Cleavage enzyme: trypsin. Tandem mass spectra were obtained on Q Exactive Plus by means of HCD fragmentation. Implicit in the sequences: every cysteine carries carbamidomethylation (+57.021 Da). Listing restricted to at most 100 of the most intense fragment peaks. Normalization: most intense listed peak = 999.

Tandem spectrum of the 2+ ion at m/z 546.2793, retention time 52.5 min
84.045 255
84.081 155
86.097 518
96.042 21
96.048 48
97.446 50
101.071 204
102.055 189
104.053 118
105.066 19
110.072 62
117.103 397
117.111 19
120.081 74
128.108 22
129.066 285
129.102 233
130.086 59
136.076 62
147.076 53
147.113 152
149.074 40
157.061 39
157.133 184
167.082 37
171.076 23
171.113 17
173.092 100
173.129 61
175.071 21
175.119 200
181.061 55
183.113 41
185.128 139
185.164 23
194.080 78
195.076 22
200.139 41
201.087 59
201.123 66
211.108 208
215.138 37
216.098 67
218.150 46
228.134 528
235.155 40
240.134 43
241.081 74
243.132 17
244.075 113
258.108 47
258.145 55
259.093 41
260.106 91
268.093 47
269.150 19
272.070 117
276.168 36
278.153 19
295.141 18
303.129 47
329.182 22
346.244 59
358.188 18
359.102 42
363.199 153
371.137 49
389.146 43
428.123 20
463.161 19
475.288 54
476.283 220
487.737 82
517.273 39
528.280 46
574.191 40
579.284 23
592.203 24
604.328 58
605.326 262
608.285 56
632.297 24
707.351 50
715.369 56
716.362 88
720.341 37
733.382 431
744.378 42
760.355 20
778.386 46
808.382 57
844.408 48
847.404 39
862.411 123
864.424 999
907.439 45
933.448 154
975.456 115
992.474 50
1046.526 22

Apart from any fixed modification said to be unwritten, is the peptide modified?
No, none to report.

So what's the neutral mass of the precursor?
Mass (neutral) 1090.544 Da, computed as (m/z − 1.00728) × 2.

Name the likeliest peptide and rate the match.
VQMQELSTR (0.99)

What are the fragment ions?
84.045,E-18 immonium
86.097,L/I immonium
101.071,Q immonium
102.055,E immonium
104.053,M immonium
173.129,int(LS-28)
175.119,y1
183.113,int(LS-18)
200.139,a2
201.123,int(LS)
211.108,b2-17
215.138,int(EL-28)
228.134,b2
243.132,int(EL)
258.108,int(QE)
260.106,int(QM)
276.168,y2
358.188,y6-18^2+
363.199,y3
371.137,int(MQE-18)
389.146,int(MQE)
476.283,y4
487.737,y8-18^2+
605.326,y5
715.369,y6-18
716.362,y6-17
733.382,y6
847.404,y7-17
864.424,y7
975.456,y8-17
992.474,y8

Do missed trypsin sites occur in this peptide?
Zero missed sites.

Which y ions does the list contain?
y1, y2, y3, y4, y5, y6, y7 and y8.